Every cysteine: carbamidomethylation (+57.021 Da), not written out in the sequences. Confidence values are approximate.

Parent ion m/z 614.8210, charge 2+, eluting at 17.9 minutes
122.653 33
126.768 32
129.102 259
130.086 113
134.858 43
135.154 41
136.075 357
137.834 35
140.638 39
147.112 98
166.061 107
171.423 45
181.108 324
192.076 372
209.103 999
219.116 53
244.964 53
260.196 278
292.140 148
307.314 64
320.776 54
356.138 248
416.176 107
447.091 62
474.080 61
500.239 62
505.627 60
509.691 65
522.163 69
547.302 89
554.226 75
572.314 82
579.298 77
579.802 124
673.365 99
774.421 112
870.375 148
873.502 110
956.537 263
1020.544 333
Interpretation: AHM(+15.99)VNTEAVIK
Assignment confidence: 99%
PTMs: oxidation on M3 | Formula: C52H89N15O17S | Calculated mass: 1227.6282 Da | Precursor error: -0.6 ppm | Intensity explained: 62% | Backbone bonds with an ion: 6 of 10 | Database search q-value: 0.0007 | Neutral mass: 1227.627 Da | Order taken from the database: V4-A8
Assignments: 209.10 b2; 1020.54 y9; 181.11 a2; 260.20 y2; 956.54 y9-CH4SO; 129.10 y1-H2O; 356.14 b3; 870.38 b8; 292.14 b3-CH4SO; 130.09 y1-NH3; 873.50 y8; 416.18 internal-NTEA; 147.11 y1; 547.30 y10-CH4SO++; 579.30 y10++

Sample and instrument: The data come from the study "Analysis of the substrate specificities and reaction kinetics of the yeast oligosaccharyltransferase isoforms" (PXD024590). The sample comes from Saccharomyces cerevisiae. Immunopurified OST complexes (Ost4-1D4 tag) digested by FASP with trypsin; for site occupancy, peptides deglycosylated with EndoH; C18 ZipTip desalting; nanoLC C18 on Q Exactive, HCD data-dependent MS/MS (400–2000 m/z for occupancy, 800–2000 m/z for glycoprofiling). Experimental condition: strain: BY4742 derivative; material: purified oligosaccharyltransferase complex; genotype: OST3 complex only (ost6 deletion, OST3 overexpression, OST4-1D4 tag); extract: tryptic peptides, EndoH deglycosylated. Proteolysis: trypsin. The instrument in this experiment was Q Exactive; ions were fragmented by HCD.